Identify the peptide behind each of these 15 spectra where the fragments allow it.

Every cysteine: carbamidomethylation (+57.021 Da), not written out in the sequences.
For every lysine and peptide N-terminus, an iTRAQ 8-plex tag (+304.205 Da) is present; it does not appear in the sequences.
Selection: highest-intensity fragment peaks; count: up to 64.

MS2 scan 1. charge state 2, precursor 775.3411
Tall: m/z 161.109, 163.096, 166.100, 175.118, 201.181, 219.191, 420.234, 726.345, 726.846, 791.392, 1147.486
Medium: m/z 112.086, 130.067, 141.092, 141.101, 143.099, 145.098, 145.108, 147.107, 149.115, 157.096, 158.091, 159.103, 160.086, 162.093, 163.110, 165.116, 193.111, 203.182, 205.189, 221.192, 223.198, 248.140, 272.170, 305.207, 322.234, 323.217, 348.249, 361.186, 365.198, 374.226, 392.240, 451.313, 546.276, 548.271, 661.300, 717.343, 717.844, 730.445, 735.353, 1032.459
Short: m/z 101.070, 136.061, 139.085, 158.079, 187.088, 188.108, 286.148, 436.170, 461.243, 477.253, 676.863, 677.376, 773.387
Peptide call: DGS(+79.97)DGSVSSAGAR
Conf.: secure
PTMs: phosphorylation on S3; Taxon: Drosophila melanogaster; Residues the ladder does not order: S3-D4, G5-V7, S9-A12
Assignments: 112.086 [imm(R-NH3)] | 158.091 [y1-NH3] | 175.118 [y1] | 286.148 [y3-NH3] | 305.207 [intact tag] | 392.240 [a1] | 420.234 [b1] | 461.243 [y5] | 477.253 [b2] | 546.276 [b3-H3PO4] | 548.271 [y6] | 661.300 [b4-H3PO4] | 717.343 [y8-NH3] | 726.345 [precursor-H3PO4++] | 726.846 [precursor-H3PO4++ isotope] | 773.387 [y9-H2O] | 791.392 [y9] | 1032.459 [y12-H3PO4]

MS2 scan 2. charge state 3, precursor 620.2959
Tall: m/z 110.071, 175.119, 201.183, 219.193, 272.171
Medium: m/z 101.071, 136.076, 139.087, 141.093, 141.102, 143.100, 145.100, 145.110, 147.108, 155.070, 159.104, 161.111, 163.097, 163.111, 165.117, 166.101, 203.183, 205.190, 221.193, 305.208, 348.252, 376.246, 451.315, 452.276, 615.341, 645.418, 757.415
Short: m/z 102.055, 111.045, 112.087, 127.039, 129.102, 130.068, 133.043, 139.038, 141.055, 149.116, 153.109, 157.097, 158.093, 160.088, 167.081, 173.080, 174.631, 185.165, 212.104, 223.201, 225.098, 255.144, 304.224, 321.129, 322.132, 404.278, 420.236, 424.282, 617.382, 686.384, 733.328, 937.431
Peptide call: FYAAPNSHS(+79.97)IDPR
Conf.: uncertain
Other candidates: FYAAPNS(+79.97)HSIDPR [uncertain]
Assignments, taking the likeliest candidate: 110.071 [imm(H)] | 112.087 [imm(R-NH3)] | 136.076 [imm(Y)] | 158.093 [y1-NH3] | 175.119 [y1] | 255.144 [y2-NH3] | 272.171 [y2] | 424.282 [a1] | 452.276 [b1] | 615.341 [b2] | 686.384 [b3] | 757.415 [b4]

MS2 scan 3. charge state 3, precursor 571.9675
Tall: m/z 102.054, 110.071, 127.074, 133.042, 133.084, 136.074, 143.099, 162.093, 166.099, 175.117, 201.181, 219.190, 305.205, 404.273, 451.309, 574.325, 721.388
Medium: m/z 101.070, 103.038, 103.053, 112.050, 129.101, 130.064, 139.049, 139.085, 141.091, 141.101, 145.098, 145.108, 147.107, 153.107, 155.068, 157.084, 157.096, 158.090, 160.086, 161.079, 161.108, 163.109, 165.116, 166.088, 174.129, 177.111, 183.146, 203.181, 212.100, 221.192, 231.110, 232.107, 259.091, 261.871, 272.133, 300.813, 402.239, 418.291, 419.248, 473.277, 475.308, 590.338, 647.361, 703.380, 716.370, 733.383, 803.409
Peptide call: VADGSCVFTALNR
Conf.: secure
PTMs: only the fixed ones; Taxon: Drosophila melanogaster; Residues the ladder does not order: S5-V7, L11-N12
Assignments: 133.042 [imm(C(cam))] | 158.090 [y1-NH3] | 175.117 [y1] | 272.133 [y2-NH3] | 402.239 [y3] | 404.273 [b1] | 473.277 [y4] | 475.308 [b2] | 574.325 [y5] | 590.338 [b3] | 647.361 [b4] | 703.380 [y6-H2O] | 716.370 [b5-H2O] | 721.388 [y6]

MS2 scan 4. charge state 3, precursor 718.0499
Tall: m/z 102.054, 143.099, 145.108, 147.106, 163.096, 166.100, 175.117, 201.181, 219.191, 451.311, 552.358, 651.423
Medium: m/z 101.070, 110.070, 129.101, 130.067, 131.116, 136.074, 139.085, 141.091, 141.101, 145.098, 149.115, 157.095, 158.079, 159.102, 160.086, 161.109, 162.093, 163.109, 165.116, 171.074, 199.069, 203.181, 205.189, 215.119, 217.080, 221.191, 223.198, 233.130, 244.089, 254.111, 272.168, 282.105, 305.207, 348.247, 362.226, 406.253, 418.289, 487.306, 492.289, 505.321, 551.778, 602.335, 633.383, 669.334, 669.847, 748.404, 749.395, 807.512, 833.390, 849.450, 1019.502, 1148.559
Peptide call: TVQDTTS(+79.97)EVGVVTK
Conf.: uncertain
Other candidates: TVQDTT(+79.97)SEVGVVTK [uncertain]
Assignments, taking the likeliest candidate: 101.070 [imm(Q)] | 102.054 [imm(E)] | 305.207 [intact tag] | 406.253 [b1] | 451.311 [y1] | 487.306 [b2-H2O] | 505.321 [b2] | 552.358 [y2] | 633.383 [b3] | 651.423 [y3] | 748.404 [b4] | 807.512 [y5] | 849.450 [b5] | 1148.559 [b8-H3PO4]

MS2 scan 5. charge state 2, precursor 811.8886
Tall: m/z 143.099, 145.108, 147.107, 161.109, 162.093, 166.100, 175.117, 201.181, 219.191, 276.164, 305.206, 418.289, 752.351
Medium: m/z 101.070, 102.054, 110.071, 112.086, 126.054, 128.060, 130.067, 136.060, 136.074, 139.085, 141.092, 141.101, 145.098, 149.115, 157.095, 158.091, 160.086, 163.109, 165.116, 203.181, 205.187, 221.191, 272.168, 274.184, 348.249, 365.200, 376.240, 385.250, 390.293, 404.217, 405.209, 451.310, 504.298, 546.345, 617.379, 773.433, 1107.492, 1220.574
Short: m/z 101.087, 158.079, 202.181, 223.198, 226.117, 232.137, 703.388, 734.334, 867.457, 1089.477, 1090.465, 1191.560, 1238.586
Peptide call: IQASS(+79.97)PSYETR
Conf.: favoured
Other candidates: IQAS(+79.97)SPSYETR [outside chance]
Assignments, taking the likeliest candidate: 101.070 [imm(Q)] | 102.054 [imm(E)] | 112.086 [imm(R-NH3)] | 136.074 [imm(Y)] | 158.091 [y1-NH3] | 175.117 [y1] | 276.164 [y2] | 390.293 [a1] | 405.209 [y3] | 418.289 [b1] | 546.345 [b2] | 617.379 [b3] | 734.334 [y6-H2O] | 752.351 [y6] | 773.433 [b5-H3PO4] | 1107.492 [y10-H3PO4]

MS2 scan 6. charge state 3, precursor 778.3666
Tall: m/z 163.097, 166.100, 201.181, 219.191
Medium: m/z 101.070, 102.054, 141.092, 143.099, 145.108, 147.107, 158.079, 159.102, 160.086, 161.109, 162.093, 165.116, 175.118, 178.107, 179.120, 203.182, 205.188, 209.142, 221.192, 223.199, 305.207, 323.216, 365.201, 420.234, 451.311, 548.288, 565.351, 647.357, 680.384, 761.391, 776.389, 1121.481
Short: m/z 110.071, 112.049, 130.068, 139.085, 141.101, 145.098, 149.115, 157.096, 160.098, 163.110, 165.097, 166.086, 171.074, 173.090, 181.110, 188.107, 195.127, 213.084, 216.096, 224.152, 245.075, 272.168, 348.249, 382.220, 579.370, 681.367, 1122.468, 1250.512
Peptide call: DQVEDDDETSSQDNK
Conf.: probable
PTMs: only the fixed ones; Taxon: Drosophila melanogaster; Residues the ladder does not order: T9-Q12
Assignments: 101.070 [imm(Q)] | 102.054 [imm(E)] | 305.207 [intact tag] | 420.234 [b1] | 451.311 [y1] | 548.288 [b2] | 565.351 [y2] | 647.357 [b3] | 680.384 [y3] | 776.389 [b4] | 1121.481 [b7] | 1250.512 [b8]

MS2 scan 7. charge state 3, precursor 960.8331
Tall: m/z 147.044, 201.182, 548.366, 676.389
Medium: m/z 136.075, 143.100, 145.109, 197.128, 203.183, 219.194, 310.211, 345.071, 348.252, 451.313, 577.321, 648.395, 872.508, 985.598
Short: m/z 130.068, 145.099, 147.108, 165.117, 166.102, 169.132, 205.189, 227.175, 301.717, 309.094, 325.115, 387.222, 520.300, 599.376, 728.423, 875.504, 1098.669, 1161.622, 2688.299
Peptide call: SGAGVPVLIESGSYSSIEQS(+79.97)PK
Conf.: probable
PTMs: phosphorylation on S20; Taxon: Drosophila melanogaster; Residues the ladder does not order: S1-A3, P6-V7, E10-S20
Assignments: 136.075 [imm(Y)] | 169.132 [int VP-CO] | 197.128 [int VP] | 227.175 [int LI] | 310.211 [int PVL] | 451.313 [y1] | 520.300 [b3] | 548.366 [y2] | 577.321 [b4] | 648.395 [a5] | 676.389 [b5] | 872.508 [b7] | 985.598 [b8] | 1098.669 [b9]

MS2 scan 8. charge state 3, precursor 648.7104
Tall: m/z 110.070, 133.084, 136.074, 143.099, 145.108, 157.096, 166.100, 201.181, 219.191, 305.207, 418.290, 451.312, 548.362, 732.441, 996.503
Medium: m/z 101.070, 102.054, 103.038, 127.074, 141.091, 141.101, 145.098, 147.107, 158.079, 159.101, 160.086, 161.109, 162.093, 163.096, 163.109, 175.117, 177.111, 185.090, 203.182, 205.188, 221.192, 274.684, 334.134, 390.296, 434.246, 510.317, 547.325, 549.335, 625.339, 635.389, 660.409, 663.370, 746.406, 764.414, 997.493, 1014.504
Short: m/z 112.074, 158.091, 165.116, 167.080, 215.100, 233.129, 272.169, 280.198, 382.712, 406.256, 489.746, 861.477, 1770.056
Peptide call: IMNTYSVVPSPK
Conf.: probable
PTMs: only the fixed ones; Residues the ladder does not order: Y5-S6
Assignments: 136.074 [imm(Y)] | 274.684 [y2++] | 305.207 [intact tag] | 390.296 [a1] | 418.290 [b1] | 451.312 [y1] | 548.362 [y2] | 549.335 [b2] | 635.389 [y3] | 663.370 [b3] | 732.441 [y4] | 746.406 [b4-H2O] | 764.414 [b4] | 996.503 [b6-H2O] | 1014.504 [b6]

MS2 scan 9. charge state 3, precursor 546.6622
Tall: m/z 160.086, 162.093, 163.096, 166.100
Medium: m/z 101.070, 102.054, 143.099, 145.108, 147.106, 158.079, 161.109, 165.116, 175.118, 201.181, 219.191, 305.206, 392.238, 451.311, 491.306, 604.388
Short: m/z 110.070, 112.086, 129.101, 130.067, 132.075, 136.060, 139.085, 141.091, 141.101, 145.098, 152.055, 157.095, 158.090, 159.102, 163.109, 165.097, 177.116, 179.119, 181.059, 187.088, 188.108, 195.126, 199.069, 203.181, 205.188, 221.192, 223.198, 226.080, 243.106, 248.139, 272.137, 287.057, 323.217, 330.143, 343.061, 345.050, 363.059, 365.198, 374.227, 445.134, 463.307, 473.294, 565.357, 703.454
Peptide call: SVLVNQQNK
Conf.: probable
PTMs: only the fixed ones; Residues the ladder does not order: N5-Q7
Assignments: 101.070 [imm(Q)] | 305.206 [intact tag] | 392.238 [b1] | 451.311 [y1] | 463.307 [a2] | 473.294 [b2-H2O] | 491.306 [b2] | 565.357 [y2] | 604.388 [b3] | 703.454 [b4]

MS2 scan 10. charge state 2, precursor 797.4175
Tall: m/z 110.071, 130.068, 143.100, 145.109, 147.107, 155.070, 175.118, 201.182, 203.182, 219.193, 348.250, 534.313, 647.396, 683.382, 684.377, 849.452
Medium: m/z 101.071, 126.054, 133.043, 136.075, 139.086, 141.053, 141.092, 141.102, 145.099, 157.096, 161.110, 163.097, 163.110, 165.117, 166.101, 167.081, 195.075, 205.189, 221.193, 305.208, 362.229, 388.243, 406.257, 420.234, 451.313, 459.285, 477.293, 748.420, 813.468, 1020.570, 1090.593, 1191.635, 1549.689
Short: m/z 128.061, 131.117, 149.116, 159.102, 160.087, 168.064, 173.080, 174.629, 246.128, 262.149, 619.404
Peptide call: TAGLPS(+79.97)PPINSR
Conf.: secure
PTMs: phosphorylation on S6; Residues the ladder does not order: P5-S6, P7-N10
Assignments: 175.118 [y1] | 262.149 [y2] | 305.208 [intact tag] | 406.257 [b1] | 459.285 [b2-H2O] | 477.293 [b2] | 534.313 [b3] | 619.404 [a4] | 647.396 [b4] | 683.382 [y6] | 748.420 [precursor-H3PO4++] | 813.468 [b6-H3PO4] | 849.452 [y8-H3PO4] | 1090.593 [y11-H3PO4]

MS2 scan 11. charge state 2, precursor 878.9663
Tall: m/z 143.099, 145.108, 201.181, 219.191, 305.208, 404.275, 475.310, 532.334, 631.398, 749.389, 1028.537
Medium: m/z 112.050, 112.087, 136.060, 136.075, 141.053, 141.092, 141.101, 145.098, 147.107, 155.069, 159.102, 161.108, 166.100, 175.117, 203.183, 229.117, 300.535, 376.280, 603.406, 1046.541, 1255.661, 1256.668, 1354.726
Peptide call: VAGVPVT(+79.97)PGSYLGR
Conf.: probable
PTMs: phosphorylation on T7; Residues the ladder does not order: P5-T7, P8-G13
Assignments: 112.087 [imm(R-NH3)] | 136.075 [imm(Y)] | 175.117 [y1] | 305.208 [intact tag] | 376.280 [a1] | 404.275 [b1] | 475.310 [b2] | 532.334 [b3] | 603.406 [a4] | 631.398 [b4] | 749.389 [y7] | 1028.537 [y10-H3PO4] | 1255.661 [y13-H3PO4]

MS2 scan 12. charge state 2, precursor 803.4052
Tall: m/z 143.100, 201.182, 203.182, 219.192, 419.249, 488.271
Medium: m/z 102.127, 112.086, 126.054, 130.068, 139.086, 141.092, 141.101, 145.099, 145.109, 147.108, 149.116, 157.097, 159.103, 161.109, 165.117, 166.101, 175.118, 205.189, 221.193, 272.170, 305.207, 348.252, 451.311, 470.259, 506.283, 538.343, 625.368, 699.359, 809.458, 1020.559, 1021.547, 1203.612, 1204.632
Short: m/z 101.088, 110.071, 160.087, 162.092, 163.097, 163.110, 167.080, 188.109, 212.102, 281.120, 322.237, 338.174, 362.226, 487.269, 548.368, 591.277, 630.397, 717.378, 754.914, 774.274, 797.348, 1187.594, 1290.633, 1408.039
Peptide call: NS(+79.97)PNPSSSK
Conf.: secure
PTMs: phosphorylation on S2; Taxon: Drosophila melanogaster; Residues the ladder does not order: P3-N4, P5-S6
Assignments: 305.207 [intact tag] | 419.249 [b1] | 451.311 [y1] | 488.271 [b2-H3PO4] | 538.343 [y2] | 625.368 [y3] | 699.359 [b4-H3PO4] | 797.348 [b4] | 809.458 [y5] | 1020.559 [y7]

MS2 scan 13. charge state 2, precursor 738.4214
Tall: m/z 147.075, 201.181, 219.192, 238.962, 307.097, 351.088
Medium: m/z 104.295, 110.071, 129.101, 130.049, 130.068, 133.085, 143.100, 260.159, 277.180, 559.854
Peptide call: unknown

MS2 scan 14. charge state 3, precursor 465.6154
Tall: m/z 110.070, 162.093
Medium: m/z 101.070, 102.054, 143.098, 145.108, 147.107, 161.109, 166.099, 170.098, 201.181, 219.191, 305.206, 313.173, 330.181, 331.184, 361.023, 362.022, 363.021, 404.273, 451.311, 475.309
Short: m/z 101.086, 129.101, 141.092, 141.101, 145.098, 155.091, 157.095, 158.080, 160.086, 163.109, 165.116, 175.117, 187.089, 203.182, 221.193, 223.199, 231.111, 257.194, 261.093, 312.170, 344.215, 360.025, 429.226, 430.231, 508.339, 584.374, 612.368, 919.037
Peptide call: VAHQFGK
Conf.: outside chance
Assignments: 101.070 [imm(Q)] | 110.070 [imm(H)] | 404.273 [b1] | 451.311 [y1] | 508.339 [y2] | 584.374 [a3] | 612.368 [b3]

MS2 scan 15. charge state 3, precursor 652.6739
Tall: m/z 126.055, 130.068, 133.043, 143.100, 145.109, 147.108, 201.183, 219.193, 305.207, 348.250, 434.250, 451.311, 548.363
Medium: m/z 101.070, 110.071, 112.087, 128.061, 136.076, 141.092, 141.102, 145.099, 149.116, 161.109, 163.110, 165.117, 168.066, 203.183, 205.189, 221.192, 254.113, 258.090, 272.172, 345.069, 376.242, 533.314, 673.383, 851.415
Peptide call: EVGTCVNPCSPK
Conf.: favoured
Assignments: 133.043 [imm(C(cam))] | 305.207 [intact tag] | 434.250 [b1] | 451.311 [y1] | 533.314 [b2] | 548.363 [y2] | 851.415 [b5]

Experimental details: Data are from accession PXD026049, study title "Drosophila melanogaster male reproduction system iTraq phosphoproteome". Species sampled: Drosophila melanogaster. The digesting enzyme was trypsin. Acquisition details: instrument Q Exactive HF, fragmentation HCD.